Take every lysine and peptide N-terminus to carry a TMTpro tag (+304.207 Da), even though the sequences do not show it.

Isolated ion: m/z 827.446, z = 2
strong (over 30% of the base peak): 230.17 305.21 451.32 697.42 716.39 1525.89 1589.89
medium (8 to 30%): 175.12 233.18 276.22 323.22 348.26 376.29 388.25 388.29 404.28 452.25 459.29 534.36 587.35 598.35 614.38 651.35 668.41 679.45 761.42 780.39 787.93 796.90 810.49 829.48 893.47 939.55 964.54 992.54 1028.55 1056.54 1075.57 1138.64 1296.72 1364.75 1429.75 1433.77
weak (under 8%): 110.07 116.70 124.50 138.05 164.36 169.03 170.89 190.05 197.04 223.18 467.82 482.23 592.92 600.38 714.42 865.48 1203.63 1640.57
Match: M[Oxidation]AQELYM[Oxidation]K 90%
Mods: oxidation on M1 and oxidation on M7
Elemental formula: C60[13C]14H122N12[15N]4O21S2
Intensity explained: 41%
Cleavages seen: 6 of 7
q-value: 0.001
Taxon: Mus musculus
Observed mass: 1652.877 Da
Order not shown by the fragments: A2-Q3
Peak labels:
  305.21 whole tag
  451.32 y1
  452.25 b1
  459.29 b2-CH4SO
  534.36 y2-CH4SO
  587.35 b3-CH4SO
  598.35 y2
  651.35 b3
  697.42 y3-CH4SO
  716.39 b4-CH4SO
  761.42 y3
  780.39 b4
  829.48 b5-CH4SO
  865.48 a5
  893.47 b5
  939.55 y5-CH4SO
  992.54 b6-CH4SO
  1028.55 a6
  1056.54 b6
  1138.64 y7-CH4SO

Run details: This one is from Mus musculus. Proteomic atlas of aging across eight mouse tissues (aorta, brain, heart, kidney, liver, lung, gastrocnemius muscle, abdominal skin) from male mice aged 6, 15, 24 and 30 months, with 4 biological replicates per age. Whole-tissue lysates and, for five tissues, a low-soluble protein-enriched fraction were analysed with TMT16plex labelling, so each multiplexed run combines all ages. The sample: strain: C57BL/6J; genotype: wild type; mixed in run: ages 6, 15, 24 and 30 months. The proteins had been digested by trypsin. The instrument used was Orbitrap Fusion Lumos.